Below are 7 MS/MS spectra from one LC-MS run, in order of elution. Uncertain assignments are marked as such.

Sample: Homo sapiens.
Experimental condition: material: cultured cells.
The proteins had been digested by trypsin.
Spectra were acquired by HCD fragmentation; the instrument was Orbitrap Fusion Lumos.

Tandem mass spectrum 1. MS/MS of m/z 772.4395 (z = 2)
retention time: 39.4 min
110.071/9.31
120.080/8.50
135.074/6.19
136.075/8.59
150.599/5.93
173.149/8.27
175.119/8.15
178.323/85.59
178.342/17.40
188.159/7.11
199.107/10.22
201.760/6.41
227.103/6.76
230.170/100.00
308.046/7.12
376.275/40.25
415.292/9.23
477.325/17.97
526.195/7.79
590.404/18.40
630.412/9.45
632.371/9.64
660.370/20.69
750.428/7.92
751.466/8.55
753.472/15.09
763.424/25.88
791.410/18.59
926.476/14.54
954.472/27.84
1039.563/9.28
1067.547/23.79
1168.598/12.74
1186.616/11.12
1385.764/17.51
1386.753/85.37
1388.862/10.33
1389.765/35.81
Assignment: K[+229.1629]GMNMYLTK[+229.1629] [tentative, 55%] or [+229.1629]-KGMNMYLTK[+229.1629] [tentative, 40%]
Matched peaks, taking the likeliest candidate: 136.075 [Y immonium], 230.170 [cleaved tag], 376.275 [y_1], 415.292 [b_2], 477.325 [y_2], 590.404 [y_3], 632.371 [a_4], 660.370 [b_4], 753.472 [y_4], 791.410 [b_5], 926.476 [a_6], 954.472 [b_6], 1039.563 [a_7], 1067.547 [b_7], 1168.598 [b_8], 1186.616 [y_8]

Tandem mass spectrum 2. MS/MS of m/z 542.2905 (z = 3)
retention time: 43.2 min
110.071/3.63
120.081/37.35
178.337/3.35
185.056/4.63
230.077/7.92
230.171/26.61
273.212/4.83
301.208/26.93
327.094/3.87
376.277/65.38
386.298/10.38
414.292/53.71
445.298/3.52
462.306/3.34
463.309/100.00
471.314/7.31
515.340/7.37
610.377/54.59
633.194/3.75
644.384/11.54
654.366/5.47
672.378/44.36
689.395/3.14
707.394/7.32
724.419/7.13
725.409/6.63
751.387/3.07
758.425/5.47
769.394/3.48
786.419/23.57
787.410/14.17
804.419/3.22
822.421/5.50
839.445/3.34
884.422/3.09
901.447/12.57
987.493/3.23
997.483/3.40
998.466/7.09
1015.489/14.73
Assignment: [+229.1629]-AIEENN[+0.9840]NFSK[+229.1629] [leaning, 70%] or [+229.1629]-ALEENN[+0.9840]NFSK[+229.1629] [doubtful, 25%]
Matched peaks, taking the likeliest candidate: 120.081 [F immonium], 230.077 [int(NN[+0.9840])], 230.171 [cleaved tag], 273.212 [a_1], 301.208 [b_1], 376.277 [y_1], 386.298 [a_2], 414.292 [b_2], 445.298 [y_2-H2O], 463.309 [y_2], 515.340 [a_3], 610.377 [y_3], 644.384 [a_4], 654.366 [b_4-H2O], 672.378 [b_4], 707.394 [y_4-NH3], 724.419 [y_4], 758.425 [a_5], 769.394 [b_5-NH3], 786.419 [b_5], 822.421 [y_5-NH3], 839.445 [y_5], 884.422 [b_6-NH3], 901.447 [b_6], 987.493 [a_7], 997.483 [b_7-H2O], 998.466 [b_7-NH3], 1015.489 [b_7]

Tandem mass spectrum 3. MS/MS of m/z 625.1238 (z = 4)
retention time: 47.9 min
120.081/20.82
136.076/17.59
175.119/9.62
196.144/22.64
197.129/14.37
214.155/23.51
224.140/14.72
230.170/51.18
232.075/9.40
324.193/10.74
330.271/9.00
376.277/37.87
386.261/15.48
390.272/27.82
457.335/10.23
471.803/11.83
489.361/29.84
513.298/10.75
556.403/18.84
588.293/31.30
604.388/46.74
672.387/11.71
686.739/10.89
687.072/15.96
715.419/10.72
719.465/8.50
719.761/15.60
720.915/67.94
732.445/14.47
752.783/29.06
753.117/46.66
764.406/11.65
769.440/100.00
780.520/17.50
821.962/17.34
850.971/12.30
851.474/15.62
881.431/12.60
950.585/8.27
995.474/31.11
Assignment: QIVVK[+229.1629]YPPGK[+229.1629]VIEPGC[+57.0215]VR [confident, 99%]
Matched peaks: 136.076 [Y immonium], 175.119 [y_1], 214.155 [a_2], 224.140 [b_2-H2O], 230.170 [cleaved tag], 324.193 [b_3-NH3], 390.272 [b_5-H2O²⁺], 457.335 [int(VK[+229.1629])], 471.803 [b_6-H2O²⁺], 513.298 [y_12³⁺], 556.403 [int(VVK[+229.1629])], 588.293 [y_5], 672.387 [y_10²⁺], 686.739 [y_14³⁺], 687.072 [y_14³⁺ iso1], 719.465 [int(VVK[+229.1629]Y)], 719.761 [y_15³⁺], 720.915 [y_11²⁺], 752.783 [y_16³⁺], 753.117 [y_16³⁺ iso1], 769.440 [y_12²⁺], 780.520 [b_5-NH3], 850.971 [y_13²⁺], 851.474 [y_13²⁺ iso1]

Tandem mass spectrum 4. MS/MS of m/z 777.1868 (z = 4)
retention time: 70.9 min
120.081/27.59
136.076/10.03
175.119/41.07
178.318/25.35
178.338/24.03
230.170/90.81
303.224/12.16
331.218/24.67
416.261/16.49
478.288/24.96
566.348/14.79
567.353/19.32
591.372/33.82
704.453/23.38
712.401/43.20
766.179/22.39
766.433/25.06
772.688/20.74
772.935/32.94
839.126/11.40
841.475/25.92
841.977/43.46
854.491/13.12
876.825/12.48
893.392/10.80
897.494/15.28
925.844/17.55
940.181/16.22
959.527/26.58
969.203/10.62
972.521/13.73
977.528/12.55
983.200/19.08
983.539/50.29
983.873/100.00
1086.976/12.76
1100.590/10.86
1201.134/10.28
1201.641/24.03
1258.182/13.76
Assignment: [+229.1629]-TFLLTTSSK[+229.1629]EDTC[+57.0215]FLK[+229.1629]EQLR as its M+1 isotope [fairly confident, 90%]
Matched peaks: 120.081 [F immonium], 175.119 [y_1], 230.170 [cleaved tag], 303.224 [a_1], 331.218 [b_1], 416.261 [y_3], 478.288 [b_2], 591.372 [b_3], 704.453 [b_4], 712.401 [y_9²⁺], 772.688 [prec-NH3⁴⁺], 772.935 [prec-NH3⁴⁺ iso1], 841.475 [b_11²⁺], 841.977 [b_11²⁺ iso1], 1201.134 [y_16²⁺], 1201.641 [y_16²⁺ iso1]

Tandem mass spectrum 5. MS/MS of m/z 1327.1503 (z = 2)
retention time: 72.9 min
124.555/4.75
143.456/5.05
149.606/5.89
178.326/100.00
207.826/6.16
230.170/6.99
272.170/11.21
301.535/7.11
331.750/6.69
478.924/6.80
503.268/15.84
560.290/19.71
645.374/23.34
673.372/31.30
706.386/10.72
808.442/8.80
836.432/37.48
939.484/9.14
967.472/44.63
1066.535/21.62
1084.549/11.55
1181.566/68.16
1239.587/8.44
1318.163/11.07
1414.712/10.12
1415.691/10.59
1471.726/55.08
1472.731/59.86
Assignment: [+229.1629]-GSEGLYMVN[+0.9840]GPPHFTESTVFPR as its M+1 isotope [fairly confident, 90%]
Matched peaks: 230.170 [cleaved tag], 272.170 [y_2], 503.268 [b_3], 560.290 [b_4], 645.374 [a_5], 673.372 [b_5], 706.386 [y_6], 808.442 [a_6], 836.432 [b_6], 967.472 [b_7], 1066.535 [b_8], 1181.566 [b_9], 1239.587 [b_21²⁺], 1414.712 [y_12], 1471.726 [y_13], 1472.731 [y_13 iso1]

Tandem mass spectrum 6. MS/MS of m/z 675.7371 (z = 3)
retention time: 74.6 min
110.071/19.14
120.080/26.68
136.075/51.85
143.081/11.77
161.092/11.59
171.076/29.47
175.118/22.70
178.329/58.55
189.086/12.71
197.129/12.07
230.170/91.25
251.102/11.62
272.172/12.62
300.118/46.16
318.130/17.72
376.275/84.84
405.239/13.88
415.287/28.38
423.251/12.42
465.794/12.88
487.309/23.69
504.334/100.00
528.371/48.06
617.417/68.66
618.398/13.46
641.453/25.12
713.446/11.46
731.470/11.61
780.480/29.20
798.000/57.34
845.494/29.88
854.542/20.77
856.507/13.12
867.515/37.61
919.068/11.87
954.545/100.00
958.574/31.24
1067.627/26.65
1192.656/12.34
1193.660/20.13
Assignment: STEIGK[+229.1629]LLSSYLQK[+229.1629] [confident, 99%]
Matched peaks: 136.075 [Y immonium], 161.092 [a_2], 171.076 [b_2-H2O], 189.086 [b_2], 230.170 [cleaved tag], 251.102 [int(SY)], 300.118 [b_3-H2O], 318.130 [b_3], 376.275 [y_1], 415.287 [int(GK[+229.1629])], 423.251 [b_6²⁺], 487.309 [y_2-NH3], 504.334 [y_2], 528.371 [int(IGK[+229.1629])], 617.417 [y_3], 641.453 [int(IGK[+229.1629]L)], 780.480 [y_4], 798.000 [y_10²⁺], 845.494 [b_6], 854.542 [y_11²⁺], 867.515 [y_5], 919.068 [y_12²⁺], 954.545 [y_6], 958.574 [b_7], 1067.627 [y_7]

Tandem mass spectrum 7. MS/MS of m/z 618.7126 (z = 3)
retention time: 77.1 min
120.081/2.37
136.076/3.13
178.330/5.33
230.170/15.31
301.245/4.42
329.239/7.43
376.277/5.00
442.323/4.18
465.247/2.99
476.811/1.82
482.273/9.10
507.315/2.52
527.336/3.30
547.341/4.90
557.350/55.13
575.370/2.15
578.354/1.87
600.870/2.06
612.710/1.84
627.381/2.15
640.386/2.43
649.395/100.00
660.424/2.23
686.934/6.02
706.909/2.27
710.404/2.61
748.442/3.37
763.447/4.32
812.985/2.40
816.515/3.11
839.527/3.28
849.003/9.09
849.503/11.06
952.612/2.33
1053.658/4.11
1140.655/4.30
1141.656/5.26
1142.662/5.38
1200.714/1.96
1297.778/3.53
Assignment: [+229.1629]-VLDPFTIK[+229.1629]PLD[-18.0106]R [leaning, 80%] or another sequence or form [doubtful, 20%]
Matched peaks: 120.081 [F immonium], 230.170 [cleaved tag], 301.245 [a_1], 329.239 [b_1], 442.323 [b_2], 465.247 [y_4-NH3], 476.811 [y_6²⁺], 482.273 [y_4], 527.336 [y_7²⁺], 557.350 [b_3], 600.870 [y_8²⁺], 612.710 [prec-H2O³⁺], 640.386 [y_9-H2O²⁺], 649.395 [y_9²⁺], 686.934 [b_8²⁺], 706.909 [y_10²⁺], 763.447 [y_11²⁺], 816.515 [int(PFTIK[+229.1629])], 839.527 [y_5], 952.612 [y_6], 1053.658 [y_7], 1297.778 [y_9]